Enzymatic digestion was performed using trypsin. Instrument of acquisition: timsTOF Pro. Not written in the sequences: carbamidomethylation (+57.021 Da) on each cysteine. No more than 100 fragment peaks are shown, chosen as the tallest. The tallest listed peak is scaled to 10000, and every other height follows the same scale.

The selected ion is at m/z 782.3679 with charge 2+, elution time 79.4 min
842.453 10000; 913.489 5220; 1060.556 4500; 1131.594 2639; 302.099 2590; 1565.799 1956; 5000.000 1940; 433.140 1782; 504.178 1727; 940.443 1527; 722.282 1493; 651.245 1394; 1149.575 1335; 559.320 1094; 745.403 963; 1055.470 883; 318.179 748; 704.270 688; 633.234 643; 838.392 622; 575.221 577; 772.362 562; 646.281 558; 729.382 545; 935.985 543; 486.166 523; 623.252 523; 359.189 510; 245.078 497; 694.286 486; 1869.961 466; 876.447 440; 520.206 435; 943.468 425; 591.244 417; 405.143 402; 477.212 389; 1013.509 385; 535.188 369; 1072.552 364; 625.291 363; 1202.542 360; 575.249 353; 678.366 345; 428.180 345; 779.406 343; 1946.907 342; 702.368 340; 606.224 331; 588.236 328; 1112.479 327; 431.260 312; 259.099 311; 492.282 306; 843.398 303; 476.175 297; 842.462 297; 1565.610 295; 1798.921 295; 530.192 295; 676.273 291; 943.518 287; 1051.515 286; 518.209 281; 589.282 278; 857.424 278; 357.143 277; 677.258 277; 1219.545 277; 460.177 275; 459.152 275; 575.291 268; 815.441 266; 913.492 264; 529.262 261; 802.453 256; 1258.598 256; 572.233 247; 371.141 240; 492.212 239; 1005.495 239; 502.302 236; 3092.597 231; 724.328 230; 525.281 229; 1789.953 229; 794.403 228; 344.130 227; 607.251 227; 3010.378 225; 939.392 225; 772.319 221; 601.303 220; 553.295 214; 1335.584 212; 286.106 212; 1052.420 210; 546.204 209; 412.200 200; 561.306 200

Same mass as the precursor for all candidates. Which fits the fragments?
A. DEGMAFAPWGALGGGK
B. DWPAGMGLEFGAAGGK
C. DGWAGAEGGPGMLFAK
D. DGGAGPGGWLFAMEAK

Candidate A, DEGMAFAPWGALGGGK. Totals of matched b and y ions: 15 for A, 0 for B, 0 for C and 0 for D.

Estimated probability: 99%
Assignments:
* 245.078 = b2
* 302.099 = b3
* 318.179 = y4
* 405.143 = a4
* 412.200 = int(APWG)
* 431.260 = y5
* 433.140 = b4
* 486.166 = b5-H2O
* 502.302 = y6
* 504.178 = b5
* 525.281 = int(PWGAL)
* 559.320 = y7
* 623.252 = a6
* 633.234 = b6-H2O
* 651.245 = b6
* 694.286 = a7
* 704.270 = b7-H2O
* 722.282 = b7
* 745.403 = y8
* 842.453 = y9
* 913.489 = y10
* 1060.556 = y11
* 1131.594 = y12